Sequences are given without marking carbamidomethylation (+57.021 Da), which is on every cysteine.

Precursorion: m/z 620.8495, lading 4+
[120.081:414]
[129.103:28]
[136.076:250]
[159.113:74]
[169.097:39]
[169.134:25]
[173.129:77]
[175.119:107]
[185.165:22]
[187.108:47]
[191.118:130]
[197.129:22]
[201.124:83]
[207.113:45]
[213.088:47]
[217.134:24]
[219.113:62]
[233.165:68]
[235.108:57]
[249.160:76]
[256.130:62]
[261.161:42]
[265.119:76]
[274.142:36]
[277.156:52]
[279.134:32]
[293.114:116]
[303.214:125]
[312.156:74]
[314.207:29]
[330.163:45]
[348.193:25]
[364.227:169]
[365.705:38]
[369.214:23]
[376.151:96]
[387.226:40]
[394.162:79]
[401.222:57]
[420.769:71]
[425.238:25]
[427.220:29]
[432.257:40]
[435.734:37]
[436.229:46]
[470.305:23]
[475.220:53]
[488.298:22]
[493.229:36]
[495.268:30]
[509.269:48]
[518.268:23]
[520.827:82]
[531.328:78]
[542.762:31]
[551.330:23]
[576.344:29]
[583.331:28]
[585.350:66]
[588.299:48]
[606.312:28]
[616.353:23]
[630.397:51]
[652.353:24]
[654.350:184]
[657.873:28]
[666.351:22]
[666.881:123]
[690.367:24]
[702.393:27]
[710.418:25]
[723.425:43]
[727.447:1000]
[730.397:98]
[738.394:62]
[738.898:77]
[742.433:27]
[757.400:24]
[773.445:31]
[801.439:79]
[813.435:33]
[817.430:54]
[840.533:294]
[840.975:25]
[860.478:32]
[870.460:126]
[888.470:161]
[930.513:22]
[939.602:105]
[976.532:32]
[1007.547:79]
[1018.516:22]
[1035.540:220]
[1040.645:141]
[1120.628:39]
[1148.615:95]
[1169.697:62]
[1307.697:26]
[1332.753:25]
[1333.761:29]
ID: AFIRQNASFLYETVLPVVEKR (99%)
Mods: none; Formula: C115H182N30O31; Monoisotopic mass: 2479.3587 Da; Intensity explained: 79%; From protein: Exocyst complex component 8 (EXOC8, Q8IYI6); Protein positions: 672-692; Species: Homo sapiens; Measured neutral mass: 2479.369 Da; Residues whose order the peaks leave open: A1-F2, I3-R4
Fragment assignments:
imm F 120.08
imm Y 136.08
int. PV-CO 169.13
int. TV-CO 173.13
y1 175.12
a2 191.12
int. PV 197.13
int. TV 201.12
int. SF-CO 207.11
b2 219.11
int. FI-CO 233.17
int. SF 235.11
int. LY-CO 249.16
int. FI 261.16
int. YE-CO 265.12
int. LY 277.16
int. YE 293.11
y2 303.21
int. TVL 314.21
int. SFL 348.19
y6 2+ 364.23
b6 2+ 365.71
int. YET-H2O 376.15
int. YET 394.16
b7 2+ 401.22
y7 2+ 420.77
int. PVVE 425.24
y3 432.26
b8-H2O 2+ 435.73
b8-NH3 2+ 436.23
y8 2+ 470.31
b4 488.30
int. YETV 493.23
b9-H2O 2+ 509.27
b9 2+ 518.27
y9 2+ 520.83
y4 531.33
y10-H2O 2+ 576.34
y10 2+ 585.35
b5 616.35
y5 630.40
y11-H2O 2+ 657.87
y11 2+ 666.88
y6-NH3 710.42
y12 2+ 723.43
y6 727.45
b6 730.40
a7 773.45
b7 801.44
y7 840.53
a8 860.48
b8-H2O 870.46
b8 888.47
y8 939.60
a9 1007.55
b9-NH3 1018.52
b9 1035.54
y9 1040.65
a10 1120.63
b10 1148.62
y10 1169.70
y11 1332.75
y11 isotope 1333.76

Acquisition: This sample is of Homo sapiens origin. Proteins were cut into peptides with trypsin. Frag. method: HCD.